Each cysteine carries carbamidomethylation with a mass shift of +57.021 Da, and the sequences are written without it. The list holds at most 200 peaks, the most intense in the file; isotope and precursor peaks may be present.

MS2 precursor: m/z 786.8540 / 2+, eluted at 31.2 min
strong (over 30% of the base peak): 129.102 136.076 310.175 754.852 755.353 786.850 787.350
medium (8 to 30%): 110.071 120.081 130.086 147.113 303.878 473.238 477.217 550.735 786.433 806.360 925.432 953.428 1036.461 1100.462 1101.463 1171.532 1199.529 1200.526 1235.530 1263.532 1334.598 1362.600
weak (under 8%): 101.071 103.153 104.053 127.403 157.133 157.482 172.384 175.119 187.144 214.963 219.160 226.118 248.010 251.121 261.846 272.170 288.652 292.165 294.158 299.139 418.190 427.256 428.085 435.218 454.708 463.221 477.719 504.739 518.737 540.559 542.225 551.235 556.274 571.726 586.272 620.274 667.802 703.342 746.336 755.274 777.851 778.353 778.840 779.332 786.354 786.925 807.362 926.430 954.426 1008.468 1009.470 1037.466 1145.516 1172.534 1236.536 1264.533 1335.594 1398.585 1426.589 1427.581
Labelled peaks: Imm-Q = 101.071 | Imm-M = 104.053 | Imm-F = 120.081 | y(1)-18 = 129.102 | y(1)-17 = 130.086 | Imm-Y = 136.076 | y(1) = 147.113 | a(2) = 251.121 | y(2)-18 = 292.165 | y(2) = 310.175 | b(3)-17 = 418.190 | b(3) = 435.218 | y(3) = 473.238 | b(7)^2 = 477.217 | b(7)^2 M+1 = 477.719 | b(8)-17^2 = 542.225 | b(8)^2 = 550.735 | b(8)^2 M+1 = 551.235 | y(4)-64 = 556.274 | y(4) = 620.274 | y(5)-64 = 703.342 | prec-64^2 = 754.852 | prec-64^2 M+1 = 755.353 | prec-18^2 = 777.851 | prec-18^2 M+1 = 778.353 | prec^2 = 786.850 | prec^2 M+1 = 787.350 | b(6) = 806.360 | b(6) M+1 = 807.362 | a(7) = 925.432 | a(7) M+1 = 926.430 | b(7) = 953.428 | b(7) M+1 = 954.426 | b(8)-64 = 1036.461 | b(8)-64 M+1 = 1037.466 | b(8) = 1100.462 | b(8) M+1 = 1101.463 | b(9)-64 = 1199.529 | b(9)-64 M+1 = 1200.526 | a(9) = 1235.530 | a(9) M+1 = 1236.536 | b(9) = 1263.532 | b(9) M+1 = 1264.533 | a(10) = 1398.585 | b(10) = 1426.589 | b(10) M+1 = 1427.581
First choice: MFRQNEFM(ox)YYK
Confidence in the match: 0.99
Modifications: oxidation on M8
Precursor error: +2.1 ppm
Explained intensity: 81%
Bonds covered: 6 of 10
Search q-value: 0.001
Protein match: Histone-lysine N-methyltransferase SMYD1 (SMYD1, Q8NB12)
Species: Homo sapiens
Order taken from the database: M1-R3, Q4-E6

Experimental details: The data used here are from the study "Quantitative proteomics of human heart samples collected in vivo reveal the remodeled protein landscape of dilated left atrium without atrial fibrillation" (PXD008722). In terms of species, the sample is from Homo sapiens. Deep label-free proteomics of cardiac biopsies taken during mitral valve surgery from patients with mitral valve regurgitation and dilated left atrium but no atrial fibrillation, comparing right atrium, left atrium and left ventricle. These runs cover only right atrial biopsies from three individuals, each pre-fractionated into 12 high-pH fractions. Recorded for this sample: material: right atrium biopsy; clinical group: mitral valve regurgitation; fraction: 5. Digested with trypsin. For these measurements the instrument was Q Exactive and fragmentation was done by HCD.